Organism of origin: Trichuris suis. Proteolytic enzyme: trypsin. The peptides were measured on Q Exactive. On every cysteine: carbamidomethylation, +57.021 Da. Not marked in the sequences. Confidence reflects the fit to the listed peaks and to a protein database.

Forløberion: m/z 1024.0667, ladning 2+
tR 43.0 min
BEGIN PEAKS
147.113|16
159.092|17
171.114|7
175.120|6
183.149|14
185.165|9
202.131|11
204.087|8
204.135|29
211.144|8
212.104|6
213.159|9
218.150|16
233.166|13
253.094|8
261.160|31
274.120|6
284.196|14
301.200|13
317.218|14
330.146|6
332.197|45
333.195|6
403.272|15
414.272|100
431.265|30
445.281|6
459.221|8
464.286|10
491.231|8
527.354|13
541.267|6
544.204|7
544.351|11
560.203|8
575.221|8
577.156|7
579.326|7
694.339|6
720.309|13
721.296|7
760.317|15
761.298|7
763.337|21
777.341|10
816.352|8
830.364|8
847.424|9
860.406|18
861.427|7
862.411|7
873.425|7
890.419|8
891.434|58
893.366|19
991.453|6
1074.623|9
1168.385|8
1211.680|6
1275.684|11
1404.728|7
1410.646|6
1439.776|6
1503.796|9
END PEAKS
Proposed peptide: FLAVIVEGSGGPFM(+15.99)VIPIGK
Est. probability: 99%
Calculated monoisotopic mass: 2046.1224 Da | Precursor mass error: -1.7 ppm | Matched intensity: 50% | Bond coverage: 11 of 19 | Residues whose order the peaks leave open: F1-L2, G8-V15
Fragment assignments: y1 +K (147.113) | y2 +G (204.135) | y3 +I (317.218) | y4 +P (414.272) | y5 +I (527.354) | y13 (1275.684) | y14 +E (1404.728) | y15 +V (1503.796) | b2 +FL (261.160) | b3 +A (332.197) | b4 +V (431.265) | b5 +I (544.351) | y13-CH4SO (1211.680) | a2 (233.166) | a4 (403.272) | internal AV (171.114) | internal IP-CO (183.149) | internal VI-CO (185.165) | internal IP (211.144) | internal GGP (212.104) | internal VI (213.159) | internal LAV (284.196) | internal PFM(+15.99)V (491.231)